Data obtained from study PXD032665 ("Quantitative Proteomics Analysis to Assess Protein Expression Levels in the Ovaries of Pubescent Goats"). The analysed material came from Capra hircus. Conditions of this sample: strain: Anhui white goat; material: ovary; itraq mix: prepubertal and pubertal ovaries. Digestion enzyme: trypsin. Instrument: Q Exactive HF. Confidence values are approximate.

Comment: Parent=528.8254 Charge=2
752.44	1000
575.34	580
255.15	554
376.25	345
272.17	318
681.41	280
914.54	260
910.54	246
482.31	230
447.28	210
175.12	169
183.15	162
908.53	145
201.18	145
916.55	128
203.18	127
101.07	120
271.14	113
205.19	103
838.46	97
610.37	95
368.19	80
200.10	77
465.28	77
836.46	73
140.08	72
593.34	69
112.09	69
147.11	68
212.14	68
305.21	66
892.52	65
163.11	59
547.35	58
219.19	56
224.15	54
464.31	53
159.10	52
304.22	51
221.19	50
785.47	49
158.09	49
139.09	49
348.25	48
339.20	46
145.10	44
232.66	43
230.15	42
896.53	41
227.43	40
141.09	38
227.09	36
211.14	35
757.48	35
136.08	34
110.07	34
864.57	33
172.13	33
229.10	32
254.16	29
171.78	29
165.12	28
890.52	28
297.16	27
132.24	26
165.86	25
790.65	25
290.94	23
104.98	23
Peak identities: 101.07 -> immonium Q, 112.09 -> immonium R-NH3, 158.09 -> y1-NH3, 175.12 -> y1, 183.15 -> int(PI-CO), 200.10 -> int(AQ), 211.14 -> int(PI), 254.16 -> y2-H2O, 255.15 -> y2-NH3, 272.17 -> y2, 297.16 -> int(AQP), 339.20 -> int(QPI), 348.25 -> a1, 376.25 -> b1, 447.28 -> b2, 465.28 -> y4-NH3, 482.31 -> y4, 547.35 -> a3, 575.34 -> b3, 593.34 -> y5-NH3, 610.37 -> y5, 681.41 -> y6, 785.47 -> b5
Sequence: (+304.21)-AAQPIPR (good, 95%)
Modified residues: an iTRAQ 8-plex tag on the N-terminus
Bonds covered: 5 of 6
Protein: Autophagy-related protein 9 (ATG9A, A0A8C2NW97)
Residues: 793-799